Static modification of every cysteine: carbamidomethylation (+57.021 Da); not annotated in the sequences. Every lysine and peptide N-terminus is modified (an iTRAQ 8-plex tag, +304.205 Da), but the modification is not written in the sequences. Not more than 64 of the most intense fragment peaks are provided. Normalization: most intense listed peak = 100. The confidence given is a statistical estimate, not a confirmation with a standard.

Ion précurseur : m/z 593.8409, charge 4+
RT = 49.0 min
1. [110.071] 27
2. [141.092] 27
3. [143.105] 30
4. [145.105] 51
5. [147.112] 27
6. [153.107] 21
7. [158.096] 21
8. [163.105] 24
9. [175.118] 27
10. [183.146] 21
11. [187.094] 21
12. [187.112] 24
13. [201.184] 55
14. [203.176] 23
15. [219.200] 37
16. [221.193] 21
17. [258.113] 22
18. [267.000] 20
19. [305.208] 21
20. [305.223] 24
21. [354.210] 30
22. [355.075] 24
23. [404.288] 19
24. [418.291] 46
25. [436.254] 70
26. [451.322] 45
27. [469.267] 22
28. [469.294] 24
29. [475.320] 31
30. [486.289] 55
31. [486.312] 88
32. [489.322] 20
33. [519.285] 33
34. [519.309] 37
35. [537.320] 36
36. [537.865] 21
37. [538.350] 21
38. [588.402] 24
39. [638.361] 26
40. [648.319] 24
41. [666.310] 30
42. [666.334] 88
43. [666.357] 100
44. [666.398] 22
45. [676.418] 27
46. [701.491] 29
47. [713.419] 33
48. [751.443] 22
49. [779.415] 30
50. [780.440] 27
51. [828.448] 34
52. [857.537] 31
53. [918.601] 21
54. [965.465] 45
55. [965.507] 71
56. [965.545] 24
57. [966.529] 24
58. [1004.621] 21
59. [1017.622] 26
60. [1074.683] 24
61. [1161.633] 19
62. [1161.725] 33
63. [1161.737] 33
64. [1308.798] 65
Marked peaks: {"175.118": "y1", "486.312": "y4", "918.601": "y5", "1074.683": "y7", "1161.725": "y8", "1308.798": "y9", "436.254": "b1", "666.334": "b3", "779.415": "b4", "965.507": "b6", "519.285": "b2-H2O", "638.361": "a3"}
Likeliest peptide: MTELADVFSGVKPLTR (confidence 99%)
Mods: only the fixed ones
Elemental formula: C92[13C]14H178N26[15N]2O30S
Monoisotopic mass: 2371.3395 Da
Mass error: -2.1 ppm
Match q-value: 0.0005
From protein: WASH complex subunit 5 (WASHC5, A0ABI7YX44)
Location: 449-464
Taxon: Felis catus
Residues whose order the peaks leave open: T2-E3, A5-D6, G10-V11, P13-T15

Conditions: Organism of origin: Felis catus. Tissue lysed in urea/thiourea, trypsin digestion, 8-plex iTRAQ labelling, SCX into 20 fractions, nanoLC on C18, TripleTOF 5600 data-dependent acquisition. Sample details: time: 7 days post-infection. The digesting enzyme was trypsin. The spectra were recorded on TripleTOF 5600.